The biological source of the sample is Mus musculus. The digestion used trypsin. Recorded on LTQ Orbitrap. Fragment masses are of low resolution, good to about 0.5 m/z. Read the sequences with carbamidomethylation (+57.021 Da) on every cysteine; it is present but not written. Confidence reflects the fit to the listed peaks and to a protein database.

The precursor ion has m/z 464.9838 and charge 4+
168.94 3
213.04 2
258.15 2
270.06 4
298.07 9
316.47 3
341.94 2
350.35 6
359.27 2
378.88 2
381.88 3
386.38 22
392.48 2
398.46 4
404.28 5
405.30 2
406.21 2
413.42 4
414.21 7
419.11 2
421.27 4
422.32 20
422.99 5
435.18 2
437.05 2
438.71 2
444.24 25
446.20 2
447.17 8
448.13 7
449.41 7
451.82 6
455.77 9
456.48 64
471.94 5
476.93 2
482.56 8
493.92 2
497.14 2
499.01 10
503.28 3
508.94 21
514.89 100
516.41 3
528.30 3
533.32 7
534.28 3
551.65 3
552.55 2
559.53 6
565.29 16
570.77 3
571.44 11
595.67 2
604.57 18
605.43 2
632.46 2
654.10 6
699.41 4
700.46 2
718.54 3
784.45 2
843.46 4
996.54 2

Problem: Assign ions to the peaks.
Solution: y3+ (404.28) | y4+ (533.32) | y5+ (632.46) | y7+ (843.46) | y7++ (422.32) | y8++ (471.94) | y11+++ (444.24) | y13+++ (514.89) | y3-H2O+ (386.38) | b3-H2O+ (298.07) | b9-H2O++ (499.01) | b11-H2O++ (604.57) | y13-H2O+++ or y13-NH3+++ (508.94) | y3+ M+1 (405.30) | y4+ M+1 (534.28)

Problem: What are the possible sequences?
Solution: EGEPDHHIVPNVEKEK [very strong, 99%]

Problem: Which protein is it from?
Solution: PDZ domain-containing protein 8 (Pdzd8, B9EJ80), residues 791 to 806.

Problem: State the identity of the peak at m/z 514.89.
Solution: At m/z 514.89: y13+++, corresponding to the last 13 residues (PDHHIVPNVEKEK), charge 3+.

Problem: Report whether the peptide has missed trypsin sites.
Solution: 1, namely after K14.

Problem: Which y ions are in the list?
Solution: y3, y4, y5, y7, y8, y11 and y13.